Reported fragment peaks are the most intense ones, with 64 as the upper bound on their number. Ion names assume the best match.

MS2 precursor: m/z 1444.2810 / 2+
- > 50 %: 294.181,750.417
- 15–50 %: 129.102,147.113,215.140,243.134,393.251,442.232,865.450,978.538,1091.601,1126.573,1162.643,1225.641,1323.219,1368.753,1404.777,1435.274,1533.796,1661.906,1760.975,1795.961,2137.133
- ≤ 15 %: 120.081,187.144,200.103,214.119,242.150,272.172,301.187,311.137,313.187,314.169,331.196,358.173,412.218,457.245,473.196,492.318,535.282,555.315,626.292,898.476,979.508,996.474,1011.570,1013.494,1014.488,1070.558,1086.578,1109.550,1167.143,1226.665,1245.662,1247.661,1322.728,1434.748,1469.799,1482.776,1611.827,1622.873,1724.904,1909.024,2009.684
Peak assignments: y1 = 147.113 | y2 = 294.181 | y3 = 393.251 | y4 = 492.318 | y7 = 750.417 | y8 = 865.450 | y9 = 978.538 | y10 = 1091.601 | y11 = 1162.643 | y13 = 1404.777 | y14 = 1533.796 | y15 = 1661.906 | y16 = 1760.975 | y24^2 = 1322.728 | b2 = 243.134 | b3 = 314.169 | b4 = 442.232 | b5 = 555.315 | b9 = 1013.494 | b10 = 1126.573 | b11 = 1225.641 | b13 = 1482.776 | b14 = 1611.827 | b15 = 1724.904 | b16 = 1795.961 | b16^2 = 898.476 | b17 = 1909.024 | b18^2 = 1011.570 | b19 = 2137.133 | b23^2 = 1247.661 | y1-H2O = 129.102 | b9-NH3 = 996.474 | b10-NH3 = 1109.550 | a2 = 215.140 | precursor-H2O^2 = 1434.748 | precursor-NH3^2 = 1435.274 | internal-AQ = 200.103 | internal-NV = 214.119 | internal-QL = 242.150 | internal-AQL = 313.187 | internal-GSNV = 358.173 | immonium F = 120.081 | y24^2+i = 1323.219
Suggested sequence: LEAQLTENNIVKEELALLDGSNVVFK with an M+1 precursor
Confidence: high
Mods: none; Formula: C128H212N32O43; Monoisotopic mass: 2885.5386 Da; Explained intensity: 83%; Protein match: Prefoldin subunit 6 (PFDN6, O15212); Protein positions: 33-58; Species: Homo sapiens; Stretches of unproven order: L1-E2, T6-N9, G20-N22

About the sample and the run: Taxonomy: Homo sapiens. Protease for the digest: trypsin. MS2 fragmentation method: HCD.